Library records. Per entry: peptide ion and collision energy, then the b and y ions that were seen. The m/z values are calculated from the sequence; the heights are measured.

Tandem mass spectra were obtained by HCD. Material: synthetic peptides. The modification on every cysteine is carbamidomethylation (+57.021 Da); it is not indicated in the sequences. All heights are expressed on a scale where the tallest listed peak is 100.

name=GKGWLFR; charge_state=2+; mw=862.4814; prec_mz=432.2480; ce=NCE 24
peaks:
175.119:4 [y(1)+]
186.124:28 [b(2)+]
243.145:2 [b(3)+]
322.187:5 [y(2)+]
339.690:1 [y(5)++]
403.737:8 [y(6)++]
429.224:2 [b(4)+]
435.271:12 [y(3)+]
542.309:1 [b(5)+]
621.351:12 [y(4)+]
678.372:100 [y(5)+]
689.377:1 [b(6)+]
$$$$

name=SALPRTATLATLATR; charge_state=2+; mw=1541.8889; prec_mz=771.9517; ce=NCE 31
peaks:
159.076:23 [b(2)+]
175.119:100 [y(1)+]
272.160:17 [b(3)+]
276.167:11 [y(2)+]
347.204:12 [y(3)+]
456.269:7 [b(9)++]
460.288:7 [y(4)+]
491.788:14 [b(10)++]
525.314:20 [b(5)+]
542.311:22 [b(11)++]
561.336:13 [y(5)+]
632.373:18 [y(6)+]
634.372:8 [b(13)++]
636.375:74 [y(12)++]
684.896:23 [b(14)++]
692.917:18 [y(13)++]
697.399:5 [b(7)+]
728.436:9 [y(14)++]
745.457:15 [y(7)+]
798.447:9 [b(8)+]
846.504:26 [y(8)+]
911.531:18 [b(9)+]
917.541:24 [y(9)+]
982.568:23 [b(10)+]
1018.589:51 [y(10)+]
1083.616:23 [b(11)+]
1196.700:29 [b(12)+]
1267.737:20 [b(13)+]
1368.785:29 [b(14)+]
$$$$

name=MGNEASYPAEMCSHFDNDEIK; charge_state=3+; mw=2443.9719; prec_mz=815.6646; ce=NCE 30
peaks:
147.113:9 [y(1)+]
189.069:7 [b(2)+]
260.197:14 [y(2)+]
303.112:17 [b(3)+]
389.239:5 [y(3)+]
432.155:8 [b(4)+]
503.192:4 [b(5)+]
590.224:1 [b(6)+]
618.309:9 [y(5)+]
632.767:2 [y(10)++]
698.287:4 [y(11)++]
733.336:8 [y(6)+]
762.808:7 [y(12)++]
798.327:8 [y(13)++]
846.853:100 [y(14)++]
880.405:10 [y(7)+]
928.385:18 [y(15)++]
971.901:14 [y(16)++]
1007.419:10 [y(17)++]
1017.464:8 [y(8)+]
1071.941:2 [y(18)++]
1104.496:8 [y(9)+]
1157.473:1 [y(20)++]
1264.526:8 [y(10)+]
1395.567:9 [y(11)+]
1524.609:3 [y(12)+]
1595.646:2 [y(13)+]
1692.699:6 [y(14)+]
$$$$

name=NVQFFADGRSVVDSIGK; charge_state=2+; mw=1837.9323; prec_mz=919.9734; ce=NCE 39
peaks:
147.113:28 [y(1)+]
204.134:100 [y(2)+]
214.119:55 [b(2)+]
317.218:20 [y(3)+]
342.177:46 [b(3)+]
404.250:19 [y(4)+]
489.246:17 [b(4)+]
519.277:15 [y(5)+]
804.446:6 [y(8)+]
1017.569:40 [y(10)+]
1132.596:14 [y(11)+]
1203.633:17 [y(12)+]
1435.696:45 [b(13)+]
1497.770:27 [y(14)+]
1522.729:11 [b(14)+]
$$$$

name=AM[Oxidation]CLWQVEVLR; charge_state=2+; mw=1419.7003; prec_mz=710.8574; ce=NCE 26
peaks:
175.119:10 [y(1)+]
219.080:27 [b(2)+]
288.203:13 [y(2)+]
379.110:35 [b(3)+]
387.271:12 [y(3)+]
465.264:2 [y(7)++]
492.194:21 [b(4)+]
516.314:32 [y(4)+]
601.821:13 [y(9)++]
615.382:29 [y(5)+]
675.339:11 [y(10)++]
678.274:16 [b(5)+]
743.441:53 [y(6)+]
806.332:6 [b(6)+]
905.401:7 [b(7)+]
929.520:100 [y(7)+]
1034.443:3 [b(8)+]
1042.604:28 [y(8)+]
1133.512:3 [b(9)+]
1202.635:68 [y(9)+]
1246.596:1 [b(10)+]
$$$$

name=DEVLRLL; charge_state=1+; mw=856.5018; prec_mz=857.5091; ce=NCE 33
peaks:
132.102:1 [y(1)+]
245.077:67 [b(2)+]
245.186:7 [y(2)+]
344.145:83 [b(3)+]
401.287:11 [y(3)+]
457.229:15 [b(4)+]
514.371:7 [y(4)+]
613.330:54 [b(5)+]
613.440:44 [y(5)+]
726.414:14 [b(6)+]
742.482:100 [y(6)+]
$$$$

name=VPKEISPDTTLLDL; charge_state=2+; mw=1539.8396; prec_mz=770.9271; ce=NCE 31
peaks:
132.102:21 [y(1)+]
197.128:15 [b(2)+]
247.129:95 [y(2)+]
325.223:9 [b(3)+]
360.213:36 [y(3)+]
433.735:6 [b(8)++]
454.266:17 [b(4)+]
473.297:5 [y(4)+]
534.782:80 [b(10)++]
567.350:50 [b(5)+]
591.324:69 [b(11)++]
647.866:16 [b(12)++]
654.382:60 [b(6)+]
705.380:39 [b(13)++]
721.393:8 [y(13)++]
751.435:4 [b(7)+]
866.462:19 [b(8)+]
887.472:12 [y(8)+]
967.509:21 [b(9)+]
974.504:5 [y(9)+]
1068.557:90 [b(10)+]
1181.641:100 [b(11)+]
1294.725:24 [b(12)+]
1344.726:3 [y(12)+]
1409.752:11 [b(13)+]
$$$$

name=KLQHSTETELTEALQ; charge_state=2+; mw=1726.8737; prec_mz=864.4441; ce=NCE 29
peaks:
147.076:76 [y(1)+]
242.186:2 [b(2)+]
260.160:50 [y(2)+]
331.198:8 [y(3)+]
370.245:5 [b(3)+]
460.240:4 [y(4)+]
463.241:4 [b(8)++]
507.304:13 [b(4)+]
527.762:31 [b(9)++]
561.288:5 [y(5)+]
584.304:40 [b(10)++]
594.336:4 [b(5)+]
634.828:44 [b(11)++]
695.383:4 [b(6)+]
699.349:70 [b(12)++]
734.868:100 [b(13)++]
791.410:19 [b(14)++]
800.397:2 [y(14)++]
824.426:11 [b(7)+]
925.474:10 [b(8)+]
1054.516:21 [b(9)+]
1167.600:27 [b(10)+]
1268.648:9 [b(11)+]
1397.691:8 [b(12)+]
1468.728:14 [b(13)+]
1581.812:4 [b(14)+]
$$$$

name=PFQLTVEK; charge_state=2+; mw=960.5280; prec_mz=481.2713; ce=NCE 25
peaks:
147.113:19 [y(1)+]
245.128:44 [b(2)+]
276.155:10 [y(2)+]
373.187:29 [b(3)+]
375.224:6 [y(3)+]
432.745:5 [y(7)++]
476.271:16 [y(4)+]
486.271:8 [b(4)+]
587.319:6 [b(5)+]
589.356:33 [y(5)+]
686.387:4 [b(6)+]
717.414:100 [y(6)+]
815.430:6 [b(7)+]
864.483:76 [y(7)+]
$$$$

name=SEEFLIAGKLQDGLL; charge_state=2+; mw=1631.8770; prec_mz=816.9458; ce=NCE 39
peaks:
132.102:5 [y(1)+]
217.082:100 [b(2)+]
245.186:4 [y(2)+]
346.124:90 [b(3)+]
493.193:22 [b(4)+]
545.293:4 [y(5)+]
606.277:9 [b(5)+]
658.377:2 [y(6)+]
719.361:2 [b(6)+]
786.472:3 [y(7)+]
843.493:7 [y(8)+]
914.531:7 [y(9)+]
1027.615:3 [y(10)+]
1088.599:1 [b(10)+]
$$$$

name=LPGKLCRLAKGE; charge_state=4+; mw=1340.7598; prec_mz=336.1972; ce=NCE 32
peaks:
148.060:55 [y(1)+]
205.082:44 [y(2)+]
333.177:44 [y(3)+]
404.214:16 [y(4)+]
410.233:26 [y(11)+++]
417.219:13 [y(7)++]
473.761:71 [y(8)++]
537.808:30 [y(9)++]
566.319:100 [y(10)++]
673.399:22 [y(6)+]
833.430:65 [y(7)+]
946.514:99 [y(8)+]
$$$$